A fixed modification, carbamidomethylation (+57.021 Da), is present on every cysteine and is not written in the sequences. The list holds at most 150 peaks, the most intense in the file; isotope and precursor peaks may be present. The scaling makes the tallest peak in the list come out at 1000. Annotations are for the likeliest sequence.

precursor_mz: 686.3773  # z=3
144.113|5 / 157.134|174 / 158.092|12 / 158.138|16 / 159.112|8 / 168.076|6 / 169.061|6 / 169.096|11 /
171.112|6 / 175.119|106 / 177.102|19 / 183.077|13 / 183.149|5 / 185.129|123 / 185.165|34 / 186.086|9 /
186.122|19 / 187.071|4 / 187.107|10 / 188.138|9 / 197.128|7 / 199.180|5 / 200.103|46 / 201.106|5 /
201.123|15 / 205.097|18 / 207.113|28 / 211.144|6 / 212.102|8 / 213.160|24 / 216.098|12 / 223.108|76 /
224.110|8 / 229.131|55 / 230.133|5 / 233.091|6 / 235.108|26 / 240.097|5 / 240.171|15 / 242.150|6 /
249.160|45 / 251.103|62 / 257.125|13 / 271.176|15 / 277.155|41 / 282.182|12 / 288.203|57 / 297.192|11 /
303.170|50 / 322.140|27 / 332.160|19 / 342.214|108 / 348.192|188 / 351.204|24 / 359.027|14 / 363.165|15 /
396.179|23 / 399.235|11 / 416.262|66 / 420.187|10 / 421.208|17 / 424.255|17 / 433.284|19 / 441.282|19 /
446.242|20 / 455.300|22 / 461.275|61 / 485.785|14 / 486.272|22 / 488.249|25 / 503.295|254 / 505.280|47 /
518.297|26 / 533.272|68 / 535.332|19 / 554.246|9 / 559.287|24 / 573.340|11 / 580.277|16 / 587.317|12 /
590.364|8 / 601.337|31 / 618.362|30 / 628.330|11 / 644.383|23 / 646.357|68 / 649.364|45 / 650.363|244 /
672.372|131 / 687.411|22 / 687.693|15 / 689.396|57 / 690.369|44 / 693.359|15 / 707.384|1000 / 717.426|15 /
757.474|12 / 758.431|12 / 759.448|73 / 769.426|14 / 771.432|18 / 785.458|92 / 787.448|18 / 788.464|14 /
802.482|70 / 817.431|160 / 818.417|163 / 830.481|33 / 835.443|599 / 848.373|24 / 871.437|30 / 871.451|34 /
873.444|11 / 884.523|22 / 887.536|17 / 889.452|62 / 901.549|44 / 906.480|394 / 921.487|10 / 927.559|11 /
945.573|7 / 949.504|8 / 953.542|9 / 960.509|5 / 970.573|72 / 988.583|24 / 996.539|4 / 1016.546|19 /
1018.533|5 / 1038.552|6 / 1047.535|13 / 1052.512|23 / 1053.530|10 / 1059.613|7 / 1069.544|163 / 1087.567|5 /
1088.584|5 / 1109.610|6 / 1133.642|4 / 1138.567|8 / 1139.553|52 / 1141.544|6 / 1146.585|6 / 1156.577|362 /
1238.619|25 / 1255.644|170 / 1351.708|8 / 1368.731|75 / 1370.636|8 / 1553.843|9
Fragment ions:
y(1) +R	175.119
y(2) +L	288.203
y(3) +Q	416.262
y(4) +S	503.295
y(5) +F	650.363
y(6) +G	707.384
y(7) +Q	835.443
y(8) +A	906.480
y(9) +Y	1069.544
y(10) +S	1156.577
y(11) +V	1255.644
y(11)²⁺	628.330
y(12) +I	1368.731
b(2) +AL	185.129
b(3) +Y	348.192
b(4) +L	461.275
b(5) +G	518.297
b(6) +K[Carbamyl]	689.396
b(7) +I	802.482
b(8) +V	901.549
b(9) +S	988.583
y(1)-NH3	158.092
y(2)-NH3	271.176
y(3)-NH3	399.235
y(4)-NH3	486.272
y(7)-H2O	817.431
y(7)-NH3	818.417
y(8)-NH3	889.452
y(9)-NH3	1052.512
y(10)-H2O	1138.567
y(10)-NH3	1139.553
y(11)-NH3	1238.619
y(12)-NH3	1351.708
b(6)-NH3	672.372
b(7)-NH3	785.458
b(8)-NH3	884.523
b(9)-H2O	970.573
b(9)-H2O²⁺	485.785
b(10)-H2O	1133.642
a(2)	157.134
a(4)	433.284
internal-VS-CO	159.112
internal-VS-H2O	169.096
internal-LG	171.112
internal-GF-CO	177.102
internal-IV-CO	185.165
internal-QG	186.086
internal-VS	187.107
internal-AQ	200.103
internal-GF	205.097
internal-YA-CO	207.113
internal-IV	213.160
internal-SQ	216.098
internal-SY-CO	223.108
internal-GK[Carbamyl]	229.131
internal-SY-H2O	233.091
internal-YA	235.108
internal-QL	242.150
internal-LY-CO	249.160
internal-SY	251.103
internal-AQG	257.125
internal-LY	277.155
internal-SYA	322.140
internal-LGK[Carbamyl]	342.214
internal-YAQ	363.165
internal-YAQG	420.187
internal-VSYA	421.208
internal-GK[Carbamyl]IV	441.282
internal-LGK[Carbamyl]I	455.300
internal-YLGK[Carbamyl]	505.280
a(2)+i	158.138
internal-AQ+i	201.106
internal-SY-CO+i	224.110
internal-GK[Carbamyl]+i	230.133
Putative peptide: ALYLGK[Carbamyl]IVSYAQGFSQLR (0.90)
Calculated monoisotopic mass: 2056.1106 Da; Precursor error: -0.2 ppm; Intensity explained: 82%; Cleavages seen: 16 of 17; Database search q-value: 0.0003; Order not shown by the fragments: A1-L2

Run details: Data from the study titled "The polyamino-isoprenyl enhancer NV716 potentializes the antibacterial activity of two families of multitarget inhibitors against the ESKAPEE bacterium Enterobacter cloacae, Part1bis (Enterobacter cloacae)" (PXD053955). The biological source of the sample is Enterobacter cloacae. Experimental condition: strain: ATCC 23355; material: cell lysate; extract: streptavidin enrichment of click-labelled proteins. Protease used: trypsin. The peptides were measured on Q Exactive Plus. These are deconvoluted peaks, so an ion of higher charge, the precursor included, can appear at its 1+ m/z.